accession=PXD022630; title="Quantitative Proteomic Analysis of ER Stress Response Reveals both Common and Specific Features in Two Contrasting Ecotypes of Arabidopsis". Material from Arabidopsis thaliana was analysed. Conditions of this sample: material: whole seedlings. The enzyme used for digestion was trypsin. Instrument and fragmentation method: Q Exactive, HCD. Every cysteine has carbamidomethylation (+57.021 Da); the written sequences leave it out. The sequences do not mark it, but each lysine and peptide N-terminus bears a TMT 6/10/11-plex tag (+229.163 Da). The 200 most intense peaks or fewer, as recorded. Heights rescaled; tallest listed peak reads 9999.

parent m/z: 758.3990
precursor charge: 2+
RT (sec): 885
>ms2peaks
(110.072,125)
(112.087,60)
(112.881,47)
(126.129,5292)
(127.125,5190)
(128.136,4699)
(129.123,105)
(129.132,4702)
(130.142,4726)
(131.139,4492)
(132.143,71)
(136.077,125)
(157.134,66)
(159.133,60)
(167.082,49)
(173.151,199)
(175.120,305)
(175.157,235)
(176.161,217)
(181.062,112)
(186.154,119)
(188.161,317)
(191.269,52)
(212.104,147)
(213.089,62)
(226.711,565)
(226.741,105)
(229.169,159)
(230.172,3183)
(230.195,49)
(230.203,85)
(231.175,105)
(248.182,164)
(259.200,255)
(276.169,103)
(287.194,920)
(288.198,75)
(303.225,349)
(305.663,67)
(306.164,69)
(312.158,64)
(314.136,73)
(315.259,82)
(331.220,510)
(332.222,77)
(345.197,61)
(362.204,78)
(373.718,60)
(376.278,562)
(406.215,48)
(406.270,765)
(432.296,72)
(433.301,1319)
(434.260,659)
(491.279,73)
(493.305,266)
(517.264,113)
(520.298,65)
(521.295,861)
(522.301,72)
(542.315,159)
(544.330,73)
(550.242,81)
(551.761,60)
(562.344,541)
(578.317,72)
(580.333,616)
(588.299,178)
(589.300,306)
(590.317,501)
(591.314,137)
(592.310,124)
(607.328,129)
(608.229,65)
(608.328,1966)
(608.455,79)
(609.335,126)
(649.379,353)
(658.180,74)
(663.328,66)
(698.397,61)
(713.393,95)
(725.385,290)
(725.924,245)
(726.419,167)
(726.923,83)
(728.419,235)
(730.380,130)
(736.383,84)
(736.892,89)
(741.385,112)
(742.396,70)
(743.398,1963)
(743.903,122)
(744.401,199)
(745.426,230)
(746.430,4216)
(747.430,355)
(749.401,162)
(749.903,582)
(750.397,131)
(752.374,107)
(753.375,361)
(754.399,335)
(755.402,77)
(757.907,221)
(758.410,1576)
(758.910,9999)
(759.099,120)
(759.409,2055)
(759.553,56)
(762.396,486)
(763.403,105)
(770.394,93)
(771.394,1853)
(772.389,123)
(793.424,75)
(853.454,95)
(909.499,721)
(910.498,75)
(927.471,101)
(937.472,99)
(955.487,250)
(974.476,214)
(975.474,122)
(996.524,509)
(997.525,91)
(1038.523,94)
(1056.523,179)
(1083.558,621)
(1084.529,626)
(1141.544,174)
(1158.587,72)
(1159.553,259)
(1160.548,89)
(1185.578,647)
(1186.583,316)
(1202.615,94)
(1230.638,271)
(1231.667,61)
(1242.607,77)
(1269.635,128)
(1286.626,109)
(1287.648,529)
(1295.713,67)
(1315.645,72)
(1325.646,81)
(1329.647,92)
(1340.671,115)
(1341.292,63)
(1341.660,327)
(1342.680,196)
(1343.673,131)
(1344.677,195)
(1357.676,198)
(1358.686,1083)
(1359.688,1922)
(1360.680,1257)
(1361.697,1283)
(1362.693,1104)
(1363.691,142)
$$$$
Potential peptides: {"TPNPDVLCNTR": 0.90}
Error: +7.9 ppm | Matched intensity: 41% | Neutral mass: 1514.783 Da
Ion assignments:
112.087: imm. R-17
126.129: reporter ion
127.125: reporter ion
128.136: reporter ion
129.132: reporter ion
130.142: reporter ion
131.139: reporter ion
132.143: reporter ion iso1
175.120: y1
230.172: tag ion
231.175: tag ion iso1
276.169: y2
303.225: a1
331.220: b1
332.222: b1 iso1
542.315: b3
550.242: y4
663.328: y5
736.383: b5-18
749.401: precursor-18^2+
754.399: b5
755.402: b5 iso1
762.396: y6
763.403: y6 iso1
853.454: b6
974.476: y8
975.474: y8 iso1
1185.578: y10
1186.583: y10 iso1
1341.660: b10
1342.680: b10 iso1
1343.673: b10 iso2
1344.677: b10 iso3
Likely co-fragmented peptide: GFSSYPSEGK (2+), giving y1 376.278, y2 433.301, b2 434.260, b3 521.295, y3 562.344, b4 608.328, y4 649.379, y5 746.430, b5 771.394, y6 909.499, b7 955.487, y7 996.524, y8 1083.558, b8 1084.529, b9 1141.544, y9 1230.638